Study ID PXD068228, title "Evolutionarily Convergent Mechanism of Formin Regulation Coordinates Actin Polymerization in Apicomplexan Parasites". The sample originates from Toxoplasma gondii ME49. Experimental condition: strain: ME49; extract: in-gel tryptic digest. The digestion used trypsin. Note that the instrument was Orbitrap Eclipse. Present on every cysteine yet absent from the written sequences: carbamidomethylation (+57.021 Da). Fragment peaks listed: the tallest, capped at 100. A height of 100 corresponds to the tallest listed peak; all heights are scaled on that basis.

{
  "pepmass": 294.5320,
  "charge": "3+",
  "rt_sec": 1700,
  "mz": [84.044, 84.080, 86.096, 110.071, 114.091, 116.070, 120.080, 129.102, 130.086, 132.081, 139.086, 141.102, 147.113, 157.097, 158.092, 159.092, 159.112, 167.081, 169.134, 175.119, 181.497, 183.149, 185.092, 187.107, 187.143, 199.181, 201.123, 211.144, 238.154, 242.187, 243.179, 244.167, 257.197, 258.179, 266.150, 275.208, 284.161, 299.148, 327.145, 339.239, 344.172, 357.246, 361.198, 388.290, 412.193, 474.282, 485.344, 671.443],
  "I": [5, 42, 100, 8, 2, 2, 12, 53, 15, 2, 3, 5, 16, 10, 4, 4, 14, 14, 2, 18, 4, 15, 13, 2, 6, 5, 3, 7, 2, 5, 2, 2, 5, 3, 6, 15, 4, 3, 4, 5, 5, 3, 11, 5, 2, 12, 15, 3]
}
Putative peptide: LPSVPLKK
How sure: 0.99
Calculated monoisotopic mass: 880.5746 Da | Mass error: -0.5 ppm | Intensity explained: 62% | Cleavages seen: 5 of 7 | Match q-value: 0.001 | Organism: Toxoplasma gondii | Measured neutral mass: 880.574 Da
Fragment assignments: 147.113: y1; 275.208: y2; 388.290: y3; 485.344: y4; 243.179: y4^2; 671.443: y6; 211.144: b2; 129.102: y1-H2O; 130.086: y1-NH3; 257.197: y2-H2O; 258.179: y2-NH3; 183.149: a2; 266.150: internal PSV-H2O; 284.161: internal PSV; 339.239: internal PLK; 84.080: immonium K-NH3; 86.096: immonium L/I